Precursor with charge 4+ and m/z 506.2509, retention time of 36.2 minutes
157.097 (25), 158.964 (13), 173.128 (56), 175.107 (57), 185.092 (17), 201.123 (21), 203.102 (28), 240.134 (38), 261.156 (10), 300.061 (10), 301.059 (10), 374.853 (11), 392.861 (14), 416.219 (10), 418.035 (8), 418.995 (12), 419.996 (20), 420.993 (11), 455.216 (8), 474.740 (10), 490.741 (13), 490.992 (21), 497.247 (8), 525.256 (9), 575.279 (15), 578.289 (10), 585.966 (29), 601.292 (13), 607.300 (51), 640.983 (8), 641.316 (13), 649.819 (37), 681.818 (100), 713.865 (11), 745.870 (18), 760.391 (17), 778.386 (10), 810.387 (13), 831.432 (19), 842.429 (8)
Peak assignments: int SL-CO = 173.128, a2 = 175.107, b2-H2O = 185.092, int SL = 201.123, b2 = 203.102, y3 = 261.156, y9++ = 416.219, y11++ = 525.256, y6 = 575.279, y17+++ = 578.289, y18+++ = 607.300, y19+++ = 640.983, y19+++ isotope = 641.316, y14-CH4SO++ = 649.819, y14++ = 681.818, y15-CH4SO++ = 713.865, y15++ = 745.870, y8 = 760.391, y16-CH4SO++ = 778.386, y16++ = 810.387, y9 = 831.432
Sequence: TTSLEKPSEAM(+15.99)AGKENAGGK
Match probability: 99%
Modified residues: oxidation on M11; Chemical formula: C82H140N24O33S; Calculated mass: 2020.9735 Da; Explained intensity: 65%; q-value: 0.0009; Neutral mass: 2020.974 Da; Order not shown by the fragments: P7-E9, A10-M11, G13-K14, E15-A17, G18-K20

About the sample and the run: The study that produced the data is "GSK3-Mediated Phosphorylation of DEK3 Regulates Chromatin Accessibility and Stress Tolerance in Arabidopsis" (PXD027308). Organism of origin: Arabidopsis thaliana. The peptides come from proteins digested with trypsin. Instrument and fragmentation method: Q Exactive, HCD.